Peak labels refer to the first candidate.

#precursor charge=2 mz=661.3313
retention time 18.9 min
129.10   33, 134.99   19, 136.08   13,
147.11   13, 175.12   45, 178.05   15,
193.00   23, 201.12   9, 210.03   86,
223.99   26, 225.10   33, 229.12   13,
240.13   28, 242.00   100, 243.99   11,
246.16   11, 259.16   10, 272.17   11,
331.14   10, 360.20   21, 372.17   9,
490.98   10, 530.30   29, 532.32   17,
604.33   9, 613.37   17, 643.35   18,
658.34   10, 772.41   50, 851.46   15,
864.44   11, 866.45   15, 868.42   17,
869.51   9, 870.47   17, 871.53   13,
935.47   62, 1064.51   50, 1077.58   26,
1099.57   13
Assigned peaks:
175.12  y1
360.20  y3
530.30  y5
772.41  y7
935.47  y8
1064.51  y9
240.13  b3-H2O
136.08  immonium Y
Potential peptides:
1. GTVEYNQGLGQR | very high
Modifications: none; Formula: C55H88N18O20; Calculated mass: 1320.6422 Da; Intensity explained: 32%; Bonds covered: 6 of 11; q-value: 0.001; Order taken from the database: G1-V3, N6-Q7, G8-L9, G10-Q11

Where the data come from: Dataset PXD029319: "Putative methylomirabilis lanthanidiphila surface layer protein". The sample was sourced from Candidatus Methylomirabilis lanthanidiphila. Conditions of this sample: material: enriched S-layer patches from bioreactor enrichment culture; medium: nitrite mineral medium with methane; extract: S-layer enrichment (SDS boiling, ultracentrifugation). Proteins were digested with trypsin. Mass spectrometer: Q Exactive.